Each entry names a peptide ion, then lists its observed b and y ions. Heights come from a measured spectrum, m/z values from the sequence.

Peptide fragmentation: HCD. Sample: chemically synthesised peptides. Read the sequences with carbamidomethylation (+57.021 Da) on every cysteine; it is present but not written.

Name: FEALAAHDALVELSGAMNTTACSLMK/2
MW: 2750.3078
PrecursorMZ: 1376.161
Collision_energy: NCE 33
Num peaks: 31
147.113 29 y1
277.118 44 b2
278.153 31 y2
348.155 69 b3
391.237 16 y3
461.239 11 b4
478.269 46 y4
532.277 23 b5
603.314 21 b6
638.300 71 y5
709.337 42 y6
740.373 27 b7
810.385 26 y7
855.400 76 b8
911.432 22 y8
926.437 100 b9
1025.475 25 y9
1039.521 76 b10
1138.589 62 b11
1156.516 13 y10
1227.553 20 y11
1267.632 55 b12
1284.574 30 y12
1371.607 50 y13
1380.716 31 b13
1467.748 13 b14
1484.691 26 y14
1595.806 23 b16
1613.733 39 y15
1712.802 26 y16
1825.886 16 y17

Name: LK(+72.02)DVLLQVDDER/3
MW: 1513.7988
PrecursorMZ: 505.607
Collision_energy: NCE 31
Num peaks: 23
175.119 28 y1
304.162 100 y2
314.207 19 b2
317.146 5 y5 2+
321.197 3 b5 2+
377.739 3 b6 2+
381.175 2 y6 2+
419.188 24 y3
429.234 33 b3
437.717 1 y7 2+
441.768 1 b7 2+
491.303 4 b8 2+
528.303 54 b4
534.215 68 y4
633.284 83 y5
641.387 49 b5
701.365 1 y11 2+
754.471 9 b6
761.342 37 y6
874.427 4 y7
882.529 2 b7
987.511 1 y8
1086.579 1 y9

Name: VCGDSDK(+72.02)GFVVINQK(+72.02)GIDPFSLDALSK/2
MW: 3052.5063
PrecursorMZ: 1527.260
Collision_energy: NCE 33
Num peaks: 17
147.113 5 y1
234.145 15 y2
317.128 13 b3
347.229 9 y3
418.266 15 y4
533.293 19 y5
646.377 11 y6
733.409 21 y7
891.351 5 b8
977.530 100 y9
1092.557 24 y10
1205.641 4 y11
1262.663 23 y12
1462.779 10 y13
1704.880 5 y15
1817.964 4 y16
1917.033 4 y17

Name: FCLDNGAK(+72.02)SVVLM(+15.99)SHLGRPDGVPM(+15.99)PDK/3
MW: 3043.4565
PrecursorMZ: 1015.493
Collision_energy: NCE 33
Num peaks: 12
147.113 29 y1
359.193 99 y3
603.281 100 y5
759.371 32 y7
891.437 11 y16 2+
990.506 17 y18 2+
1034.022 33 y19 2+
1134.080 29 y20 2+
1169.598 16 y21 2+
1184.573 20 y11
1198.109 28 y22 2+
1369.186 21 y25 2+

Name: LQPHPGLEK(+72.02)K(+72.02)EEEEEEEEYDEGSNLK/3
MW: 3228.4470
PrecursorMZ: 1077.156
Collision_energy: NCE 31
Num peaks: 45
147.113 22 y1
242.150 72 b2
260.197 21 y2
339.203 2 b3
374.240 36 y3
461.272 25 y4
463.217 2 y8 2+
476.262 15 b4
518.293 46 y5
536.793 4 b9 2+
573.314 3 b5
592.259 5 y10 2+
630.336 3 b6
636.851 6 b10 2+
647.336 77 y6
701.372 34 b11 2+
743.420 14 b7
762.363 73 y7
765.894 4 b12 2+
830.415 23 b13 2+
850.344 11 y14 2+
872.462 28 b8
894.936 26 b14 2+
925.426 100 y8
959.457 48 b15 2+
1023.979 19 b16 2+
1054.469 35 y9
1072.579 26 b9
1088.500 15 b17 2+
1153.021 7 b18 2+
1183.511 63 y10
1272.695 24 b10
1292.067 2 b20 2+
1312.554 64 y11
1401.737 28 b11
1441.597 36 y12
1485.636 5 b24 2+
1494.659 4 y24 2+
1530.780 8 b12
1558.689 3 y25 2+
1570.639 21 y13
1659.822 8 b13
1699.682 2 y14
1788.865 9 b14
1917.908 2 b15

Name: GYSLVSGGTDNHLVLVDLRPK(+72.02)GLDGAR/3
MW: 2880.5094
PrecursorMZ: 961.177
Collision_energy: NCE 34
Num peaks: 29
175.119 15 y1
221.092 19 b2
303.178 58 y3
308.124 47 b3
418.204 2 y4
421.208 10 b4
577.836 62 y10 2+
588.310 2 y6
635.349 4 y11 2+
741.425 8 y13 2+
788.426 20 y7
790.960 14 y14 2+
847.502 9 y15 2+
885.479 12 y8
916.031 6 y16 2+
973.053 34 y17 2+
1030.566 4 y18 2+
1081.090 6 y19 2+
1109.601 15 y20 2+
1138.111 34 y21 2+
1154.664 27 y10
1181.627 100 y22 2+
1188.528 3 b12
1231.161 27 y23 2+
1232.663 7 b23 2+
1287.703 6 y24 2+
1301.612 3 b13
1331.220 3 y25 2+
1727.860 4 b17

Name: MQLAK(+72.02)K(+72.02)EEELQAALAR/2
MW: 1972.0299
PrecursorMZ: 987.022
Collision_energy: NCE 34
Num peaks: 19
175.119 32 y1
246.156 14 y2
260.106 87 b2
359.240 12 y3
373.190 41 b3
430.277 15 y4
444.228 13 b4
501.314 19 y5
629.373 23 y6
644.344 8 b5
742.457 28 y7
844.460 2 b6
871.500 28 y8
1000.542 45 y9
1129.585 85 y10
1329.701 100 y11
1529.817 58 y12
1600.854 39 y13
1713.938 26 y14

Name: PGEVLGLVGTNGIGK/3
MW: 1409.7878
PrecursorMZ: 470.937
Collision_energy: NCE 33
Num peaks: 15
147.113 73 y1
155.081 100 b2
159.113 4 y3 2+
204.134 64 y2
284.124 37 b3
317.218 9 y3
374.240 16 y4
383.193 28 b4
488.283 7 y5
496.277 18 b5
553.298 39 b6
589.330 18 y6
646.352 83 y7
666.382 22 b7
745.420 19 y8

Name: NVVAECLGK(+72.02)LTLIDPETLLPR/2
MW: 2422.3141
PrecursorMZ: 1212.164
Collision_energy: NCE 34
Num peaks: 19
175.119 4 y1
214.119 14 b2
272.172 14 y2
313.187 13 b3
384.224 6 b4
385.256 6 y3
498.340 1 y4
513.267 4 b5
599.388 8 y5
825.483 100 y7
843.403 2 b8
940.510 15 y8
1053.594 10 y9
1166.678 7 y10
1267.726 22 y11
1380.810 15 y12
1580.926 4 y13
1637.947 15 y14
1751.031 3 y15

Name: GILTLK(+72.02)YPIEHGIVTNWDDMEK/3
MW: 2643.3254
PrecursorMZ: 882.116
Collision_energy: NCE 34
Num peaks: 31
147.113 41 y1
171.113 77 b2
276.155 26 y2
284.197 37 b3
385.245 45 b4
407.196 34 y3
498.329 17 b5
522.223 40 y4
637.250 28 y5
698.445 4 b6
722.830 26 y12 2+
787.351 11 y13 2+
823.329 28 y6
843.893 3 y14 2+
892.420 100 y15 2+
911.509 3 b16 2+
937.372 21 y7
973.951 73 y16 2+
1038.420 59 y8
1074.009 27 y17 2+
1130.551 14 y18 2+
1137.488 51 y9
1181.075 15 y19 2+
1237.617 5 y20 2+
1250.572 15 y10
1307.594 77 y11
1444.653 46 y12
1573.695 19 y13
1686.779 11 y14
1783.832 35 y15
1946.895 4 y16

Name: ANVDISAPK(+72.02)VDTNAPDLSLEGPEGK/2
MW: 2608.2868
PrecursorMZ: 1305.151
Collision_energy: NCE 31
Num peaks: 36
147.113 16 y1
186.087 42 b2
204.134 8 y2
285.156 11 b3
333.177 1 y3
400.183 100 b4
430.230 24 y4
487.251 77 y5
513.267 58 b5
600.299 15 b6
616.294 16 y6
642.328 4 b12 2+
671.336 27 b7
729.378 13 y7
783.394 6 b15 2+
816.410 37 y8
897.449 1 b17 2+
929.494 23 y9
968.505 5 b9
969.986 64 y18 2+
997.507 7 b19 2+
1005.505 32 y19 2+
1049.021 7 y20 2+
1067.573 4 b10
1090.540 1 b21 2+
1105.563 10 y21 2+
1141.573 90 y11
1212.611 24 y12
1283.648 8 b12
1326.654 11 y13
1397.691 1 b13
1427.701 21 y14
1542.728 23 y15
1641.797 19 y16
1841.913 2 y17
1938.965 29 y18

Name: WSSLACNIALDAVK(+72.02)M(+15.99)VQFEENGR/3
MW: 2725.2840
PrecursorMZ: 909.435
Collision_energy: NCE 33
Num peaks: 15
175.119 43 y1
232.140 15 y2
274.119 7 b2
346.183 32 y3
361.151 6 b3
475.226 45 y4
545.272 8 b5
604.269 52 y5
663.311 19 y10 2+
751.337 100 y6
879.396 100 y7
1125.499 53 y9
1302.615 6 b12
1325.615 47 y10
1424.684 12 y11

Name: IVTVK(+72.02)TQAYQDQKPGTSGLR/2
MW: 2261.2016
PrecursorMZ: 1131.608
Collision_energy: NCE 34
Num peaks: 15
175.119 13 y1
213.160 24 b2
314.207 32 b3
345.224 8 y3
413.276 9 b4
687.378 100 y7
815.473 14 y8
943.532 36 y9
1058.559 17 y10
1186.617 17 y11
1349.681 36 y12
1420.718 27 y13
1548.776 14 y14
1649.824 47 y15
1849.940 16 y16

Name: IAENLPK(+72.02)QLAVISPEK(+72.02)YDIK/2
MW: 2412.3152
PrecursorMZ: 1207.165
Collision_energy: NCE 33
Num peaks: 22
147.113 17 y1
185.128 26 b2
260.197 19 y2
314.171 8 b3
375.224 12 y3
428.214 53 b4
538.287 30 y4
541.298 29 b5
738.403 20 y5
838.467 6 b7
937.019 5 y15 2+
964.499 71 y7
966.525 16 b8
1051.531 100 y8
1079.609 6 b9
1150.647 9 b10
1164.615 61 y9
1263.683 38 y10
1334.720 55 y11
1447.804 28 y12
1575.863 13 y13
1873.032 39 y15